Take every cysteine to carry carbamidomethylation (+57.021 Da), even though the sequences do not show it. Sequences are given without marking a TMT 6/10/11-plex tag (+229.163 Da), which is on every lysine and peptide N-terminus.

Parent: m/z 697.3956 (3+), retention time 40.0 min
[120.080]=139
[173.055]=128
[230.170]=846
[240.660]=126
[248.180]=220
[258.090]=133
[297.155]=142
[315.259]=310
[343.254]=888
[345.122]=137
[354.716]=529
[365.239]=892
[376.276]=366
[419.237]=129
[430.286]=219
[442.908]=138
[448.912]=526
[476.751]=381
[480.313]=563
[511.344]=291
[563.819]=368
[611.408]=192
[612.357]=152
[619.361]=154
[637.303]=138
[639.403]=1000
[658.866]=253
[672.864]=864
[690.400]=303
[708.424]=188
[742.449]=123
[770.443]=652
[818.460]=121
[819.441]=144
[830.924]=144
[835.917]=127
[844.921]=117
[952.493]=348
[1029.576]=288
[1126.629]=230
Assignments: y1 376.276; y3 619.361; y4 690.400; y5 819.441; y7 1029.576; y8 1126.629; y8^2 563.819; b1 343.254; b3 511.344; b4 639.403; b5 770.443; a1 315.259; a4 611.408; a5 742.449; int. PAQ 297.155; tag ion 230.170
Possible peptides:
#1 LPAQMPPPPLEANEK (firm)
Mods: only the fixed ones | Elemental formula: C89[13C]8H158N20[15N]2O26S | Organism: Rattus norvegicus

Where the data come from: Origin (species): Rattus norvegicus. The proteins were cleaved with trypsin. Which instrument and fragmentation? Orbitrap Fusion and HCD.